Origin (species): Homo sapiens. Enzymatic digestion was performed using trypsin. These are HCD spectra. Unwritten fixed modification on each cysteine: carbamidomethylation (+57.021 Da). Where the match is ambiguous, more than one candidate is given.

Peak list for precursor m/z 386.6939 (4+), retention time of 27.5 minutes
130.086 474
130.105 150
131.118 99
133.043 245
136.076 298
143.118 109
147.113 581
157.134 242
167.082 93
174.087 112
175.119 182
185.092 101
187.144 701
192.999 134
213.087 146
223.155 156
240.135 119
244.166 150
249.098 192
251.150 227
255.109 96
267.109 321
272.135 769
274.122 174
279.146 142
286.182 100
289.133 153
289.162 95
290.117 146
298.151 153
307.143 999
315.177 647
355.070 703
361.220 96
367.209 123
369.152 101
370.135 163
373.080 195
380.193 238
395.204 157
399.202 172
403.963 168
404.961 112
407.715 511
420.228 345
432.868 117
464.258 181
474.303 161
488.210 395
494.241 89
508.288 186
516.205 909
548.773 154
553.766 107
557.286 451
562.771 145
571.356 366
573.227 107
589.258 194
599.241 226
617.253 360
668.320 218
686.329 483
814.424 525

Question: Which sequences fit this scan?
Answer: RDDETIKEHLCK (very high)

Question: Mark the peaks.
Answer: 130.086 -> y1-NH3, 133.043 -> imm. C(cam), 147.113 -> y1, 223.155 -> int. HL-CO, 249.098 -> int. EH-H2O, 251.150 -> int. HL, 255.109 -> b2-NH3, 267.109 -> int. EH, 272.135 -> b2, 274.122 -> int. LC, 279.146 -> y4++, 289.133 -> y2-H2O, 290.117 -> y2-NH3, 307.143 -> y2, 369.152 -> b3-H2O, 370.135 -> b3-NH3, 380.193 -> int. EHL, 395.204 -> int. KEH, 399.202 -> y6-NH3++, 407.715 -> y6++, 420.228 -> y3, 464.258 -> y7++, 488.210 -> a4, 494.241 -> b8++, 508.288 -> int. IKEH, 516.205 -> b4, 553.766 -> b9-H2O++, 557.286 -> y4, 562.771 -> b9++, 589.258 -> a5, 599.241 -> b5-H2O, 617.253 -> b5, 668.320 -> y5-H2O, 686.329 -> y5, 814.424 -> y6

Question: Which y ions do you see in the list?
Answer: y1, y2, y3, y4, y5, y6 and y7.

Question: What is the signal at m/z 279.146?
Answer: At m/z 279.146: y4++, corresponding to the last 4 residues (HLCK), charge 2+.

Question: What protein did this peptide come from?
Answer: Lipid droplet-associated hydrolase (LDAH, Q9H6V9), residues 251 to 262.